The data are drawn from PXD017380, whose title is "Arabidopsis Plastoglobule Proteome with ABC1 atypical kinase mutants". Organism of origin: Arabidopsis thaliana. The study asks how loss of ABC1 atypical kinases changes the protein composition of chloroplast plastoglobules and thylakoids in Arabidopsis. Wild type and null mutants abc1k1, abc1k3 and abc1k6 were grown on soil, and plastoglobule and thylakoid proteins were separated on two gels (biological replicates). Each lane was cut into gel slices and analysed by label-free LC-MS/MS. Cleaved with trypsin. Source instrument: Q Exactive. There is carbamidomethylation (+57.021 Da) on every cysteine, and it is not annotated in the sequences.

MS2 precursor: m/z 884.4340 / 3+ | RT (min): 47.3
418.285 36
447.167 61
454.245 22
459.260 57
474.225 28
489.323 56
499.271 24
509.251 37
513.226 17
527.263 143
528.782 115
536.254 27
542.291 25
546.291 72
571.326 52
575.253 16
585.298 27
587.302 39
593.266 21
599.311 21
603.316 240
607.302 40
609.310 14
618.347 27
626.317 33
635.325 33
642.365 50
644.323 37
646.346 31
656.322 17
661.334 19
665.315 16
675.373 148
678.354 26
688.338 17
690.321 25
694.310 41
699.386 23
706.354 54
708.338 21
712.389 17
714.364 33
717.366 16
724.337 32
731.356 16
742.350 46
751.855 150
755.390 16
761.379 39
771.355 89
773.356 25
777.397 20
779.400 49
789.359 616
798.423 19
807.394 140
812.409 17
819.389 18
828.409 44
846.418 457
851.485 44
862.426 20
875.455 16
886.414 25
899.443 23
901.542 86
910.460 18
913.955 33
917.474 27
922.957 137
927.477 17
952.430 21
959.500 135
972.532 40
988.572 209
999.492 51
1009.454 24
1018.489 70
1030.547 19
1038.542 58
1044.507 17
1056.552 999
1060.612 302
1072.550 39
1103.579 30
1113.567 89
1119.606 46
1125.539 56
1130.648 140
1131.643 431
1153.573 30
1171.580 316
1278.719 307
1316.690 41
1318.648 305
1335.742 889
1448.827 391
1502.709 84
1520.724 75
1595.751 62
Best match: LTGTDVGYPGGLW[+15.9949]FDPLGWGSGSPAK, very likely
PTMs: oxidation on W13 | Chemical formula: C123H175N29O37 | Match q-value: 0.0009 | Residues whose order the peaks leave open: L1-V6, P9-G11, G18-W19, G22-K26
Peak identities: y11 (1056.552) | y9 (846.418) | y12 (1171.580) | y13 (1318.648) | y7 (603.316) | y14-H2O^2 (751.855) | int PGGLW[+15.9949] (527.263) | b8 (807.394) | y18^2 (922.957) | y10 (959.500) | y11^2 (528.782) | b12-H2O (1113.567) | y14-H2O (1502.709) | y14 (1520.724) | y6 (546.291) | b11 (1018.489) | b15 (1595.751) | y11-H2O (1038.542) | y5 (459.260) | a8 (779.400) | y9-H2O (828.409) | b6 (587.302) | b7 (644.323) | y18-H2O^2 (913.955) | b7-H2O (626.317) | y12-H2O (1153.573) | y7-H2O (585.298) | int PLGW (454.245)